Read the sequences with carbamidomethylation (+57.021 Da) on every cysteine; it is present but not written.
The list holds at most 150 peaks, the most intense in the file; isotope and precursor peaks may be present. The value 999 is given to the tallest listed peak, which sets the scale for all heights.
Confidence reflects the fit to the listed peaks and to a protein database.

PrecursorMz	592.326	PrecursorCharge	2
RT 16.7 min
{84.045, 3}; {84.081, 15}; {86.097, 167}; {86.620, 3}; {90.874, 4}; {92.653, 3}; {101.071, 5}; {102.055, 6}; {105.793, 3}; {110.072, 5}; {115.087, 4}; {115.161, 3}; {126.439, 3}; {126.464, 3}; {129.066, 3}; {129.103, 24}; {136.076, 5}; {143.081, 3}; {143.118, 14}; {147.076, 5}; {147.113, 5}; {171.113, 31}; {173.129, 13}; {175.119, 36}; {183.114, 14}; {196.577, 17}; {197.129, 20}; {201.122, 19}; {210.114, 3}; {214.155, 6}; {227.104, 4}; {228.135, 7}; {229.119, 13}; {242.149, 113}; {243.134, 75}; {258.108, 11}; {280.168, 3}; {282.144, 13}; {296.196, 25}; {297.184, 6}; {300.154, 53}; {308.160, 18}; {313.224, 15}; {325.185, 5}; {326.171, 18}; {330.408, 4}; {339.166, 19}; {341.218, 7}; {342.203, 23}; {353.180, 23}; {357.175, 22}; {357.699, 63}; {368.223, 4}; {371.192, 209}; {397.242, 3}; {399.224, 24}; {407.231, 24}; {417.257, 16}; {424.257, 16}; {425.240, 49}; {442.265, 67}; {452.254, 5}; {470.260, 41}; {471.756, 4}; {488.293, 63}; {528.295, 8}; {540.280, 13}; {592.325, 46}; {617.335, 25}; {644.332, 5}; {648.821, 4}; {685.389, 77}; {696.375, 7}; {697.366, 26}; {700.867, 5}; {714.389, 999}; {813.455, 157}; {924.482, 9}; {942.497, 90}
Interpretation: AGLEVPEAGGKR
Certainty: secure, 99%
Other contenders: none
Molecular formula: C50H86N16O17 | Calculated monoisotopic mass: 1182.6357 Da | Intensity explained: 87% | Cleavages seen: 8 of 11 | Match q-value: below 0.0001 | Source protein: NAD-dependent epimerase/dehydratase domain-containing protein (SMACR_04076, A0A8S8ZKU8) | Location: 256-267 | Organism: Sordaria macrospora | Measured neutral mass: 1182.637 Da | Order not shown by the fragments: A1-G2, G9-K11
Annotation:
mz,ion
175.119,y1
417.257,y4
488.293,y5
617.335,y6
714.389,y7
357.699,y7^2
813.455,y8
407.231,y8^2
942.497,y9
471.756,y9^2
528.295,y10^2
129.066,b2
242.149,b3
371.192,b4
470.260,b5
696.375,y7-H2O
697.366,y7-NH3
924.482,y9-H2O
353.180,b4-H2O
452.254,b5-H2O
101.071,a2
214.155,a3
442.265,a5
592.325,precursor^2
143.118,int GL-CO
171.113,int GL
197.129,int VP
201.122,int EV-CO
227.104,int PE
229.119,int EV
243.134,int LE
258.108,int EAG
282.144,int GLE-H2O
300.154,int GLE
308.160,int EVP-H2O
326.171,int EVP
342.203,int LEV
399.224,int GLEV
540.280,int PEAGGK
84.045,immonium E-H2O
84.081,immonium K-NH3
86.097,immonium L/I
102.055,immonium E

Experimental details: Sample organism: Sordaria macrospora. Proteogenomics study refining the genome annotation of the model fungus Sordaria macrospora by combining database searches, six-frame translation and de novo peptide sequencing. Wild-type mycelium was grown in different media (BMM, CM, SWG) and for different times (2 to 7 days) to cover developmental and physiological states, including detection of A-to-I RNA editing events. Recorded for this sample: strain: R19027 (wild type); genotype: wild type; genome: PRJNA391581; material: mycelium; time: 7 days; medium: BMM liquid medium; method: trypsin digestion, pH 8. The protease used was trypsin.